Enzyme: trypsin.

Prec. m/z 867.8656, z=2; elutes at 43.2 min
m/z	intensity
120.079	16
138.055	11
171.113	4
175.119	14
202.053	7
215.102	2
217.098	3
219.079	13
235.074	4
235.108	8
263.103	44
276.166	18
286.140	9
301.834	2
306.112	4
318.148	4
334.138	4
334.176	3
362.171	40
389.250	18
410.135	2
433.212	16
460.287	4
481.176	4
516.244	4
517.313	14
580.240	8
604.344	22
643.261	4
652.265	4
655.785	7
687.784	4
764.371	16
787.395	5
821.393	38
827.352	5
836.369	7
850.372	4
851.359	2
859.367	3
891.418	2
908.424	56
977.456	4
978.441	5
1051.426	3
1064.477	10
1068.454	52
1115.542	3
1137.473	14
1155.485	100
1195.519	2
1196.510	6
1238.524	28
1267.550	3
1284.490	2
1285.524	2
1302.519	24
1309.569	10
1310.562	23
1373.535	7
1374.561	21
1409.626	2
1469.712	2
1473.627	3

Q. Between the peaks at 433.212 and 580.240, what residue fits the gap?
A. Here the gap is 147.028, a match for methionine (M) with oxidation with its residue mass of 147.035.

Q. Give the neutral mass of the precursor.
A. Using (m/z − 1.00728) × 2, the mass is 1733.717 Da.

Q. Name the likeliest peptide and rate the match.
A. FDVAM[+15.9949]SC[+57.0215]SGC[+57.0215]SGALTR
Confidence in the match: 0.99

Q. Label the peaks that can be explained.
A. 120.079 (immonium F); 171.113 (internal VA); 175.119 (y1+); 215.102 (internal DV); 219.079 (internal AM[+15.9949]); 235.074 (internal M[+15.9949]S); 235.108 (a2+); 263.103 (b2+); 276.166 (y2+); 286.140 (internal DVA); 306.112 (internal AM[+15.9949]S); 318.148 (internal VAM[+15.9949]); 334.176 (a3+); 362.171 (b3+); 389.250 (y3+); 433.212 (b4+); 460.287 (y4+); 516.244 (b5-CH4SO+); 517.313 (y5+); 580.240 (b5+); 604.344 (y6+); 764.371 (y7+); 821.393 (y8+); 908.424 (y9+); 1051.426 (y10-NH3+); 1068.454 (y10+); 1137.473 (y11-H2O+); 1155.485 (y11+); 1238.524 (y12-CH4SO+); 1302.519 (y12+)

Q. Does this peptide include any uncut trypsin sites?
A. No missed sites.

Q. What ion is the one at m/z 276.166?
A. The ion y2+ gives the peak at m/z 276.166; it corresponds to the last 2 residues (TR), charge 1+.